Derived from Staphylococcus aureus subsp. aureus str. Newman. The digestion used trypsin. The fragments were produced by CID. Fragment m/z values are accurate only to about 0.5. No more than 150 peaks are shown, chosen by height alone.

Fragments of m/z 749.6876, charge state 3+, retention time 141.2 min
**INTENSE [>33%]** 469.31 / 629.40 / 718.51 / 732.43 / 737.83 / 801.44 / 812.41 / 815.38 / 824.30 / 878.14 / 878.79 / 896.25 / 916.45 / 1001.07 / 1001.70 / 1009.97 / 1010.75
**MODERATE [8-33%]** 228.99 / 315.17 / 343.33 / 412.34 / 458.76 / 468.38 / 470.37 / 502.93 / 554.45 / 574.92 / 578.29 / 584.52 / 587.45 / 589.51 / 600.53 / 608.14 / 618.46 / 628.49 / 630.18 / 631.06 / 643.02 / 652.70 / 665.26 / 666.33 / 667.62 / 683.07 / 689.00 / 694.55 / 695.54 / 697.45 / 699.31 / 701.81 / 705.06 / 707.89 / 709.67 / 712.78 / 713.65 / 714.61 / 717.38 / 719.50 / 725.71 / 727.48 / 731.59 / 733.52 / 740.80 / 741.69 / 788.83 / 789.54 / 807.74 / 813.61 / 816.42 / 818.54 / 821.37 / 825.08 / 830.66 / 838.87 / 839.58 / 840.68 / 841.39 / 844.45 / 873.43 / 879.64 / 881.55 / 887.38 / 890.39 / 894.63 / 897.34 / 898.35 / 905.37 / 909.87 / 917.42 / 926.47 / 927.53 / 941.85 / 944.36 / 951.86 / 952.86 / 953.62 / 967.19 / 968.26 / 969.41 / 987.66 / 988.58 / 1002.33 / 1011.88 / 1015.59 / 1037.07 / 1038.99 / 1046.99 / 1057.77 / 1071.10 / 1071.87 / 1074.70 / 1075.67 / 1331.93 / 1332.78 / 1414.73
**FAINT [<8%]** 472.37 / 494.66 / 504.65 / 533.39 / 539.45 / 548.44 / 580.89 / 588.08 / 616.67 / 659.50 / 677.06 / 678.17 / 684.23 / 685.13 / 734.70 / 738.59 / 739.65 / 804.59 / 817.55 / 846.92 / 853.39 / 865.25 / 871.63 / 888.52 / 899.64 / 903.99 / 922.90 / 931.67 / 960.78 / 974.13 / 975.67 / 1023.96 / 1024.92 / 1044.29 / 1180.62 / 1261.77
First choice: VESGVQLVDFWATWC(cam)GPC(cam)K(+8)
Certainty: almost certain
PTMs: carbamidomethylation on C15, carbamidomethylation on C18 and a heavy SILAC label on K19
Chemical formula: C95[13C]6H147N23[15N]2O29S2
Precursor error: +1.3 ppm
Bond coverage: 15 of 18
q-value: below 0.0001
Source protein: Thioredoxin (trxA, P0A0K6)
Organism: Staphylococcus aureus
Annotated peaks:
1009.97 → y17^2
815.38 → y6
916.45 → y7
469.31 → y4
629.40 → y5
812.41 → b8
718.51 → y11^2
824.30 → y13^2
987.66 → y8
1074.70 → y18^2 or b10
713.65 → b7
927.53 → b9
1046.99 → b18^2
631.06 → b11^2
816.42 → y6+i
600.53 → b6
917.42 → y7+i
412.34 → y3
813.61 → b8+i
587.45 → y9^2
315.17 → y2
714.61 → b7+i
470.37 → y4+i
988.58 → y8+i
472.37 → b5